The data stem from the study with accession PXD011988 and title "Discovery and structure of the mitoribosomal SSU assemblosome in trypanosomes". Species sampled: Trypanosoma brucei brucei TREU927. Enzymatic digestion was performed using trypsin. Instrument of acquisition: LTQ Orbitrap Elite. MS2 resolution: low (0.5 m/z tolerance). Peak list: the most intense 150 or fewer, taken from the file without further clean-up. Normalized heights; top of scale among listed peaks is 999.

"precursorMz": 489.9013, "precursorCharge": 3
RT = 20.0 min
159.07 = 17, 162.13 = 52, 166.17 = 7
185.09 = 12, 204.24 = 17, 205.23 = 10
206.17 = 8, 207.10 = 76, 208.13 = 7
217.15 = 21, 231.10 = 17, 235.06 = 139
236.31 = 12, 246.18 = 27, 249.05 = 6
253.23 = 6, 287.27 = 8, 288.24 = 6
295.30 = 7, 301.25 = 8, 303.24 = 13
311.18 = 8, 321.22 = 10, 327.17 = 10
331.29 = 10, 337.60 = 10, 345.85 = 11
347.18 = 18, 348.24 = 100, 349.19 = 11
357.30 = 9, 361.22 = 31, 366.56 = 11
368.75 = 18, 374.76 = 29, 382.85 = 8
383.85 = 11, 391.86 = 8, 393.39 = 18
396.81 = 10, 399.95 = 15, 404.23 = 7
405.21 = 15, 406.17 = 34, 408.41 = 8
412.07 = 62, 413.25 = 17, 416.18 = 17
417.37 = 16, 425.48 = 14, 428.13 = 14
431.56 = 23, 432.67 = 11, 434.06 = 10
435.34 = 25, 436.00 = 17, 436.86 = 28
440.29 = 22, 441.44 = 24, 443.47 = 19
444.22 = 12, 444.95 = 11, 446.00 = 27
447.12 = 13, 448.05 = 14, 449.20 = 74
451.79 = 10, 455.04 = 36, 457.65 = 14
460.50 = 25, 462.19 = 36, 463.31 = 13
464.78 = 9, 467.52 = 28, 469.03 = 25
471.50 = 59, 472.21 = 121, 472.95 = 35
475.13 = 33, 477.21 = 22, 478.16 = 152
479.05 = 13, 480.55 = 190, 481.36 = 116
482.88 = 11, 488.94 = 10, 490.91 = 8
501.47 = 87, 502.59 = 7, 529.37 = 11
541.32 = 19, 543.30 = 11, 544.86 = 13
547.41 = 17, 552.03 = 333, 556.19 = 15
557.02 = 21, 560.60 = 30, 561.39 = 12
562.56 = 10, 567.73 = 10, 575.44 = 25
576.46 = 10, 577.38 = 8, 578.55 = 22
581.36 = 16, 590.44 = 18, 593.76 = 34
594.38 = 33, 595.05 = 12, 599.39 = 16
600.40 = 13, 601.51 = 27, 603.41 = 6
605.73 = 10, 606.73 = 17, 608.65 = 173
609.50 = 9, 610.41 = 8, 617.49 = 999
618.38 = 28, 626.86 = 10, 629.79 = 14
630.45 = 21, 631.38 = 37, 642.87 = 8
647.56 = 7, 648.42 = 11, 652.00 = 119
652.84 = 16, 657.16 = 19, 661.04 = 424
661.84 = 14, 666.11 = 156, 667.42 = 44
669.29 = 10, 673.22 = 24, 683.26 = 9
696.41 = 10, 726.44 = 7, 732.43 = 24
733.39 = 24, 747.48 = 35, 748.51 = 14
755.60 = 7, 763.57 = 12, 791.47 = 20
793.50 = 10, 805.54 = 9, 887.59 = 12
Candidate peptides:
  FSMTLRPGDDNKS 0.99
Modified residues: none
Molecular formula: C61H98N18O22S
Precursor mass error: -0.2 ppm
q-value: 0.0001
Protein match: Uncharacterized protein (Tb11.01.6710, Q381S8)
Residues: 1064-1076
Protein's organism: Trypanosoma brucei
Ion assignments:
y3	348.24
y7	732.43
y9 2+	501.47
y10 2+	552.03
y11 2+	617.49
y12 2+	661.04
b2	235.06
y12-H2O 2+	652.00
a2	207.10